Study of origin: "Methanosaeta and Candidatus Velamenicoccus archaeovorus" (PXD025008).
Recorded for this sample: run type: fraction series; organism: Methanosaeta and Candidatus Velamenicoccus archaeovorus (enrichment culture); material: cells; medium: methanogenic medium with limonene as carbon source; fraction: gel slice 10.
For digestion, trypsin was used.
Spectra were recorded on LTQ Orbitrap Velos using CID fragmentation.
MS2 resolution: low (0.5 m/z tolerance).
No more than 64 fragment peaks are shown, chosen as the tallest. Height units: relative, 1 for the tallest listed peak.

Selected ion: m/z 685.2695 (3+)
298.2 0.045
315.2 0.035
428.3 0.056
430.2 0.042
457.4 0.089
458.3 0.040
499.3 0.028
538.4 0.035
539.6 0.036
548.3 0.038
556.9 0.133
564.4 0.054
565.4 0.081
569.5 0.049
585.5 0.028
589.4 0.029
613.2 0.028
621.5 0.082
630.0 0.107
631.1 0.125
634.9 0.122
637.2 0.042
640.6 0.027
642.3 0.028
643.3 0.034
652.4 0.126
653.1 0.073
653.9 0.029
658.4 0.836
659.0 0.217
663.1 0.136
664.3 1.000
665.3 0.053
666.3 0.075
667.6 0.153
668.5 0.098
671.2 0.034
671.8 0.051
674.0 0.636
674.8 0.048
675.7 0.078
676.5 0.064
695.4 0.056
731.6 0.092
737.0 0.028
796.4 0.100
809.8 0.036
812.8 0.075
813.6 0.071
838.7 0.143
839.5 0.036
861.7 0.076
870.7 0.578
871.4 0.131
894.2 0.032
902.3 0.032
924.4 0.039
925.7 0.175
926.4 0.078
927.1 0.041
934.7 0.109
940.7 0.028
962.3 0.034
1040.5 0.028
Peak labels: 796.4 y(6); 1040.5 y(8) +DE; 663.1 y(10)^2 +HM(ox); 731.6 y(11)^2 +H; 812.8 y(12)^2 +Y; 870.7 y(13)^2 +D; 934.7 y(14)^2 +Q; 315.2 b(2) +WQ; 430.2 b(3) +D; 565.4 b(8)^2; 630.0 b(9)^2 +E; 809.8 b(12)^2 +TMQ; 298.2 b(2)-17
Likeliest peptide: WQDYHHM(ox)DETMQM(ox)NR (0.75); WQDYHHM(ox)DETM(ox)QMNR (0.20)
The doubt is over which residue is modified.
Neutral mass: 2052.787 Da